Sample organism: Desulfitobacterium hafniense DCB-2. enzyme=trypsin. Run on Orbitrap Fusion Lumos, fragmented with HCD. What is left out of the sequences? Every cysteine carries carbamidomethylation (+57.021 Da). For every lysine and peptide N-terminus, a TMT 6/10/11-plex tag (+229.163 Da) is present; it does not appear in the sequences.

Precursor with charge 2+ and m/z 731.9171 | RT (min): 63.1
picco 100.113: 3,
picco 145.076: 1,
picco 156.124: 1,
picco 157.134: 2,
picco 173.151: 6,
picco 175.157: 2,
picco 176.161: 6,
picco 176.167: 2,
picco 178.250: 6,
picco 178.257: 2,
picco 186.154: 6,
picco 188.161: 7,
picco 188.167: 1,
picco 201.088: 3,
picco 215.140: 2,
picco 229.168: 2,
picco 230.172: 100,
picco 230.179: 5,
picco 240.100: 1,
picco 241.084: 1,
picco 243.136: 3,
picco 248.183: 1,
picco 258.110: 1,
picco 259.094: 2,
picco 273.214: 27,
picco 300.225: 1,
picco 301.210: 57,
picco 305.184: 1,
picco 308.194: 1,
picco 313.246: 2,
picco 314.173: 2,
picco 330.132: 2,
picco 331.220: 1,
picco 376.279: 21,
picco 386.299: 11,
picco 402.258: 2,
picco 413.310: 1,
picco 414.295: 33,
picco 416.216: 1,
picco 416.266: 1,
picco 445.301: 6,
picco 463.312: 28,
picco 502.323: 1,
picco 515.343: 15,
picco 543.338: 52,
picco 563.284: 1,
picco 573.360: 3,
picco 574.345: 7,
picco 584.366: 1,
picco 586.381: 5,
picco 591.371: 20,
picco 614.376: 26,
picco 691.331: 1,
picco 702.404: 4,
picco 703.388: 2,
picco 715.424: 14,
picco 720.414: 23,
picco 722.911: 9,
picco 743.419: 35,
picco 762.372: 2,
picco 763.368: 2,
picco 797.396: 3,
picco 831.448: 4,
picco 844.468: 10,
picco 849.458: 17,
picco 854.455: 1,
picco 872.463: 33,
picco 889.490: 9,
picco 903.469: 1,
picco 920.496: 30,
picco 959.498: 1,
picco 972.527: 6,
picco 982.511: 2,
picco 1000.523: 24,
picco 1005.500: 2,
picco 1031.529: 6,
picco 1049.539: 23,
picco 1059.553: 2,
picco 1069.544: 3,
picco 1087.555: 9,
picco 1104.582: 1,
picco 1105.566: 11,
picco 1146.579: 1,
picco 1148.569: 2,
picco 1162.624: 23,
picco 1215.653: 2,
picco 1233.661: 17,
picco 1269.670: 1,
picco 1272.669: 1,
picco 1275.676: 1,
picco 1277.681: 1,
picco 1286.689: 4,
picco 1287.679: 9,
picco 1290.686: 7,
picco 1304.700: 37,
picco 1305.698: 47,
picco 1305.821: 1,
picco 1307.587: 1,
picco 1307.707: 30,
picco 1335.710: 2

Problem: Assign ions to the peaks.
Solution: internal EA (201.088), internal LE-CO (215.140), whole tag (230.172), internal EQ-H2O (240.100), internal EE-H2O (241.084), internal LE (243.136), internal EQ (258.110), internal EE (259.094), a1 (273.214), b1 (301.210), internal LEA (314.173), internal EAE (330.132), y1 (376.279), a2 (386.299), b2 (414.295), y2-H2O (445.301), y2 (463.312), a3 (515.343), b3 (543.338), y3-H2O (573.360), y3-NH3 (574.345), a4 (586.381), y3 (591.371), b4 (614.376), y4-H2O (702.404), y4-NH3 (703.388), a5 (715.424), y4 (720.414), p-H2O^2 (722.911), b5 (743.419), y5-H2O (831.448), a6 (844.468), y5 (849.458), b6-H2O (854.455), b6 (872.463), y6-NH3 (903.469), y6 (920.496), a7 (972.527), b7-H2O (982.511), b7 (1000.523), y7-H2O (1031.529), y7 (1049.539), a8 (1059.553), b8-H2O (1069.544), b8 (1087.555), y8 (1162.624)

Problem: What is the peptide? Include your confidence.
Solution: ALEAEEQSK (0.99)

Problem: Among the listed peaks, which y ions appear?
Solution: y1, y2, y3, y4, y5, y6, y7 and y8.

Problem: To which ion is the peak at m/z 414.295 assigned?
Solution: The m/z 414.295 peak is b2, meaning the first 2 residues (AL), charge 1+.